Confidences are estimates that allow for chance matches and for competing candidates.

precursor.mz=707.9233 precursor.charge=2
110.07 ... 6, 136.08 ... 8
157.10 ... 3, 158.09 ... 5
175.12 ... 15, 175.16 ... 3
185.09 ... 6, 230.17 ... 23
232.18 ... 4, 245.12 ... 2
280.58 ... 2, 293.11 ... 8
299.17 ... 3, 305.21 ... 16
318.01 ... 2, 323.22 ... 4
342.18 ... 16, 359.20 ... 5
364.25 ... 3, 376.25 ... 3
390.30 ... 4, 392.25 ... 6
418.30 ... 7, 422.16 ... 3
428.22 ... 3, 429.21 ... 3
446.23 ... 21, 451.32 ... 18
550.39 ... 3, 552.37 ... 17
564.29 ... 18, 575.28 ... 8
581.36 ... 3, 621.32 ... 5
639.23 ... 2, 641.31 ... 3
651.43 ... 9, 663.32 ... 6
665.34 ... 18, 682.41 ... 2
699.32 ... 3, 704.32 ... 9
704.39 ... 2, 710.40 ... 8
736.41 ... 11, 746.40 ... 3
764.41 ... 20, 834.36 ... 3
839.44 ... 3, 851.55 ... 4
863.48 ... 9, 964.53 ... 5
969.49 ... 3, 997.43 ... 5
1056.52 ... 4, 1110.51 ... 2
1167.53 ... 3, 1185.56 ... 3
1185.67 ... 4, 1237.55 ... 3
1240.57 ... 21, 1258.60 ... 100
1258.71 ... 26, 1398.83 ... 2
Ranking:
  [TMTpro]-SGDTVVTK[TMTpro] (99%)
Formula: C49[13C]14H109N11[15N]4O20
Bond coverage: 6 of 7
Protein: WD repeat-containing protein 11 (Wdr11, Q8K1X1)
Position in protein: 943-950
Measured neutral mass: 1413.832 Da
Ion assignments:
451.32	y(1)+
552.37	y(2)+
651.43	y(3)+
851.55	y(5)+
392.25	b(1)+
564.29	b(3)+
665.34	b(4)+
764.41	b(5)+
863.48	b(6)+
964.53	b(7)+
746.40	b(5)-H2O+
364.25	a(1)+
736.41	a(5)+
305.21	tag ion
Further peaks fit a co-eluting peptide: [TMTpro]-LYEEESPSR [z=2] - y(1)+ 175.12, y(3)+ 359.20, y(4)+ 446.23, y(5)+ 575.28, b(2)+ 581.36, y(6)+ 704.32, b(3)+ 710.40, b(4)+ 839.44

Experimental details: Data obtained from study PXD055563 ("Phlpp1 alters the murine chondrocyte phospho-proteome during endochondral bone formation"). This one is from Mus musculus. The sample: material: chondrocytes; extract: total protein (unenriched); fraction: 03. The proteins were cleaved with trypsin. Instrument for these spectra: Orbitrap Fusion Lumos.